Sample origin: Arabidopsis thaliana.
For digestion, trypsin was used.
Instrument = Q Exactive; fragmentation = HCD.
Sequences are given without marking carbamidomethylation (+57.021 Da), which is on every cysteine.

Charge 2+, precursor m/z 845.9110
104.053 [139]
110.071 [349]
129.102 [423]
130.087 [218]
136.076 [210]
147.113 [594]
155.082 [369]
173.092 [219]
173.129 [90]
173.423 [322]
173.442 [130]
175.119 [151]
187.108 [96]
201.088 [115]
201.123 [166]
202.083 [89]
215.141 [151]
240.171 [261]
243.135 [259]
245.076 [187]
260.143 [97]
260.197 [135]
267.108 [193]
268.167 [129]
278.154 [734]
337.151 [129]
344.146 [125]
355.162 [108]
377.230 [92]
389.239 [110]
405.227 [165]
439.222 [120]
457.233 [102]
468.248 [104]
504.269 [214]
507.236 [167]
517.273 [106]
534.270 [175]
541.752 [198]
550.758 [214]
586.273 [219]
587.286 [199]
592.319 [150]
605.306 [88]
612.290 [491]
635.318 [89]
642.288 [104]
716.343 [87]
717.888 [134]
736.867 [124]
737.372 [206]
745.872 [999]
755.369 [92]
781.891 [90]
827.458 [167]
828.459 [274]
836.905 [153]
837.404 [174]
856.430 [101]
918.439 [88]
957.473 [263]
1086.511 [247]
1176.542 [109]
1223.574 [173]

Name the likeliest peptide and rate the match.
EAPGIHETTYNSIMK
ID confidence: very strong
Runners-up: none in contention

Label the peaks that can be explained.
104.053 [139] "immonium M"
110.071 [349] "immonium H"
129.102 [423] "y(1)-H2O"
130.087 [218] "y(1)-NH3"
136.076 [210] "immonium Y"
147.113 [594] "y(1)"
155.082 [369] "int(PG)"
173.092 [219] "a(2)"
173.129 [90] "int(SI-CO)"
173.423 [322] "none"
173.442 [130] "none"
175.119 [151] "none"
187.108 [96] "none"
201.088 [115] "b(2)"
201.123 [166] "int(SI)"
202.083 [89] "int(NS)"
215.141 [151] "none"
240.171 [261] "none"
243.135 [259] "none"
245.076 [187] "none"
260.143 [97] "y(2)-H2O"
260.197 [135] "none"
267.108 [193] "int(HE)"
268.167 [129] "int(PGI)"
278.154 [734] "y(2)"
337.151 [129] "b(4)-H2O"
344.146 [125] "none"
355.162 [108] "b(4)"
377.230 [92] "none"
389.239 [110] "none"
405.227 [165] "int(PGIH)"
439.222 [120] "none"
457.233 [102] "none"
468.248 [104] "b(5)"
504.269 [214] "none"
507.236 [167] "none"
517.273 [106] "none"
534.270 [175] "int(PGIHE)"
541.752 [198] "none"
550.758 [214] "none"
586.273 [219] "none"
587.286 [199] "none"
592.319 [150] "y(5)"
605.306 [88] "b(6)"
612.290 [491] "y(10)^2"
635.318 [89] "int(PGIHET)"
642.288 [104] "b(12)-NH3^2"
716.343 [87] "b(7)-H2O"
717.888 [134] "none"
736.867 [124] "y(13)-H2O^2"
737.372 [206] "y(6)-H2O"
745.872 [999] "y(13)^2"
755.369 [92] "y(6)"
781.891 [90] "none"
827.458 [167] "none"
828.459 [274] "none"
836.905 [153] "precursor-H2O^2"
837.404 [174] "precursor-NH3^2"
856.430 [101] "y(7)"
918.439 [88] "b(9)-H2O"
957.473 [263] "y(8)"
1086.511 [247] "y(9)"
1176.542 [109] "none"
1223.574 [173] "y(10)"

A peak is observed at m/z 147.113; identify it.
It is y(1) at m/z 147.113: the last residue (K), charge 1+.

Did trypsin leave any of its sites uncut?
The peptide contains none.

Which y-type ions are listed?
y1, y2, y5, y6, y7, y8, y9, y10 and y13.